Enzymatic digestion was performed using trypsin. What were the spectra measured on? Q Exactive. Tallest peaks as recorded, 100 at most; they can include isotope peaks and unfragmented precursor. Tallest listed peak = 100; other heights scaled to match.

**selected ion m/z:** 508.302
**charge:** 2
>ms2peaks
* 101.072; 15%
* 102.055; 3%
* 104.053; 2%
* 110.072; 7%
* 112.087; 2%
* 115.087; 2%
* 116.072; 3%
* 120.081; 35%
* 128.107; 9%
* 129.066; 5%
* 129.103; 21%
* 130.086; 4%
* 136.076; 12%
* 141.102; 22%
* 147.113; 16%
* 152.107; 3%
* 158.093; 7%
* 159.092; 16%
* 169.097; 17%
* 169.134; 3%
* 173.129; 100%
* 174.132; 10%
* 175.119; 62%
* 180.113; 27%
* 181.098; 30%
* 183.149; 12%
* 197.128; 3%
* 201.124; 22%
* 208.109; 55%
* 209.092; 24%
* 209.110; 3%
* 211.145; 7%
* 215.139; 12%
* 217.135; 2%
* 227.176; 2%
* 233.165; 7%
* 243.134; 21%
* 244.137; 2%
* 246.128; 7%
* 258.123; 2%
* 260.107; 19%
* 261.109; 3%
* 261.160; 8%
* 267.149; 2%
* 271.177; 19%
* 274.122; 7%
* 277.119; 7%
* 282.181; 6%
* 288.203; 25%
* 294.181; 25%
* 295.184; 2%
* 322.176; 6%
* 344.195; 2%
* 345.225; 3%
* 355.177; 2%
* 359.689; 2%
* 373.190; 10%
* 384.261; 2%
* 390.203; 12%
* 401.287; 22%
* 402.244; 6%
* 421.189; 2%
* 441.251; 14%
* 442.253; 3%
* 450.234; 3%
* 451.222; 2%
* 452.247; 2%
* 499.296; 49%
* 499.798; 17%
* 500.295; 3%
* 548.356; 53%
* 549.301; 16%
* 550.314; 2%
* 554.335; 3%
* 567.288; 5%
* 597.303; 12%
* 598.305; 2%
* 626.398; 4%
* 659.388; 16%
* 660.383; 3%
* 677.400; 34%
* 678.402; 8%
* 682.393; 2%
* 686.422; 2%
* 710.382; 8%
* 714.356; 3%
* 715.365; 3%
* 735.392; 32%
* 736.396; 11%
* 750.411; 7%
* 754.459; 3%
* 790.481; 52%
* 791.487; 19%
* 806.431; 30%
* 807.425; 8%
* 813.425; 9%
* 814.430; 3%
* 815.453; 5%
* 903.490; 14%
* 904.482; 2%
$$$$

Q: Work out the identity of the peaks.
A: 175.119 is y1, 288.203 is y2, 401.287 is y3, 548.356 is y4, 677.400 is y5, 790.481 is y6, 158.093 is y1-NH3, 271.177 is y2-NH3, 384.261 is y3-NH3, 659.388 is y5-H2O, 208.109 is b2-H2O, 209.092 is b2-NH3, 322.176 is b3-NH3, 450.234 is b4-H2O, 451.222 is b4-NH3, 597.303 is b5-H2O, 710.382 is b6-H2O, 101.072 is a1, 499.296 is prec-H2O²⁺, 183.149 is int PL-CO, 211.145 is int PL, 215.139 is int LE-CO, 227.176 is int IL, 233.165 is int FI-CO, 243.134 is int LE, 261.160 is int FI, 277.119 is int EF, 390.203 is int LEF, 102.055 is imm(E), 112.087 is imm(R-NH3), 120.081 is imm(F), 209.110 is b2-H2O isotope, 244.137 is int LE isotope, 499.798 is prec-H2O²⁺ isotope, 500.295 is prec-H2O²⁺ 2nd isotope, 598.305 is b5-H2O isotope, 678.402 is y5 isotope, 791.487 is y6 isotope

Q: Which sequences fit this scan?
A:
* QPLEFILR, probability 99%